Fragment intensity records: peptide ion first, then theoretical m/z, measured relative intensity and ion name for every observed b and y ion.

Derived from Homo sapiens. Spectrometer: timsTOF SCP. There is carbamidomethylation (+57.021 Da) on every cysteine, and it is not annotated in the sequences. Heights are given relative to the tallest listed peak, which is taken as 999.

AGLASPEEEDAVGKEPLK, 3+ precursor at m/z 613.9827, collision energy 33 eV
242.150[218] (b3)
313.187[197] (b4)
357.250[346] (y3)
478.774[244] (y9++)
486.292[165] (y4)
543.295[208] (y10++)
614.387[177] (y5)
626.314[47] (b7)
671.409[171] (y6)
672.338[561] (y12++)
720.864[999] (y13++)
755.357[238] (b8)
764.380[189] (y14++)
770.477[90] (y7)
790.876[305] (b16++)
799.899[419] (y15++)
841.514[77] (y8)
884.400[18] (b9)
884.952[289] (y17++)
956.541[183] (y9)
1070.464[136] (b11)
1085.584[114] (y10)
1214.626[140] (y11)
1343.669[163] (y12)
1527.754[94] (y14)

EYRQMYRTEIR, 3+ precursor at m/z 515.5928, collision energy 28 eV
288.203[999] (y2)
337.701[734] (y5++)
417.246[361] (y3)
419.233[880] (y6++)
436.192[265] (b6++)
484.753[435] (y7++)
514.243[56] (b7++)
518.293[333] (y4)
548.782[581] (y8++)
564.766[508] (b8++)
577.273[514] (b4)
629.288[531] (b9++)
685.830[570] (b10++)
871.377[429] (b6)

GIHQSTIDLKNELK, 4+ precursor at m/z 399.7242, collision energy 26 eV
260.197[569] (y2)
308.172[473] (b3)
312.659[585] (b6++)
316.192[403] (y5++)
372.734[564] (y6++)
389.239[655] (y3)
430.248[478] (y7++)
436.230[430] (b4)
486.790[671] (y8++)
503.282[505] (y4)
523.262[306] (b5)
624.310[451] (b6)
631.377[999] (y5)
713.388[414] (y12++)
737.394[387] (b7)
744.461[338] (y6)
859.488[758] (y7)